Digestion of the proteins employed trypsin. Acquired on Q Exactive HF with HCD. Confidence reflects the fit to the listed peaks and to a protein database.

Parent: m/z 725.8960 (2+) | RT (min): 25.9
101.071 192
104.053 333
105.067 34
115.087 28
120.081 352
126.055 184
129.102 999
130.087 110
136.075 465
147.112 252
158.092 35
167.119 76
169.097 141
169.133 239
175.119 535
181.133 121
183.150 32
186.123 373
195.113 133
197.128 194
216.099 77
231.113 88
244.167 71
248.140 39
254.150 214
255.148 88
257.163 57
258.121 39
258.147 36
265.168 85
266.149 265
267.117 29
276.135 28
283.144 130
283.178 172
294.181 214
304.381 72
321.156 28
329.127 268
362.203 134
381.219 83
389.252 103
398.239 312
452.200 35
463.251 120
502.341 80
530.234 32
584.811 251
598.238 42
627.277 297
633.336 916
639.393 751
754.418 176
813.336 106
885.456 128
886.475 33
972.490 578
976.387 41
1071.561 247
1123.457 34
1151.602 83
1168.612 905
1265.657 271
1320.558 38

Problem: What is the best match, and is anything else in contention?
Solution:
1. GKPPVSMDHLTIR - confident, 99%

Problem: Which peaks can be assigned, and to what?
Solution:
y11^2+: 633.336
y10: 1168.612
y5: 639.393
y8: 972.490
y1: 175.119
b2: 186.123
Imm-M: 104.053
int. PPVSMD: 627.277
y11: 1265.657
b3-NH3: 266.149
y10^2+: 584.811
y9: 1071.561
int. PV-CO: 169.133
int. PPV: 294.181
int. PV: 197.128
y6: 754.418
b3: 283.178
b2-NH3: 169.097
int. PP: 195.113
y7: 885.456
y3: 389.252
b3-H2O: 265.168
y4: 502.341
int. PP-CO: 167.119
y1-NH3: 158.092

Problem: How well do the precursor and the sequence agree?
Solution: By calculation the m/z is 725.8954, which means an error of +0.8 ppm.

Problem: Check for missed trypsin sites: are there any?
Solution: No site was missed.